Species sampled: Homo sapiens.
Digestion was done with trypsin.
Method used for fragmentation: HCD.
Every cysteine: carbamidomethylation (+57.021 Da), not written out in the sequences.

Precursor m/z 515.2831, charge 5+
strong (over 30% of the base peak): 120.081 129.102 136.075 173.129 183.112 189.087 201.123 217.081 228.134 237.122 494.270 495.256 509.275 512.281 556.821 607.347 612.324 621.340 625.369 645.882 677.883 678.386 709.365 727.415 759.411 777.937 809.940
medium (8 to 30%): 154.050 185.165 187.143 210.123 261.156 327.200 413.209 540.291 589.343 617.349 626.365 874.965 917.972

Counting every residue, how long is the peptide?
Residue count: 22.

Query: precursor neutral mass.
By the relation M = (m/z − 1.00728) × 5, M is 2571.379 Da.

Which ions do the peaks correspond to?
y1-H2O+ = 129.102, immonium Y = 136.075, LS-CO internal = 173.129, LS-H2O internal = 183.112, SE-CO internal = 189.087, LS internal = 201.123, b2-H2O+ = 210.123, SE internal = 217.081, b2+ = 228.134, y2+ = 261.156, b3+ = 327.200, b5-H2O+ = 494.270, b5-NH3+ = 495.256, b5+ = 512.281, y13+++ = 540.291, y9++ = 556.821, y10-CH4SO++ = 589.343, b6-H2O+ = 607.347, y15+++ = 612.324, y10++ = 621.340, b6+ = 625.369, y11-CH4SO++ = 645.882, y11++ = 677.883, y11++ isotope = 678.386, y12-CH4SO++ = 727.415, y12++ = 759.411, y13-CH4SO++ = 777.937, y13++ = 809.940, y15++ = 917.972

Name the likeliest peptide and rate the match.
QVVQGLLSETYLEAHRIVKM[Oxidation]NK
How sure: confident
Alternatives: none

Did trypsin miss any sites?
2 missed, following R16 and K19.

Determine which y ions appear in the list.
y2, y9, y10, y11, y12, y13 and y15.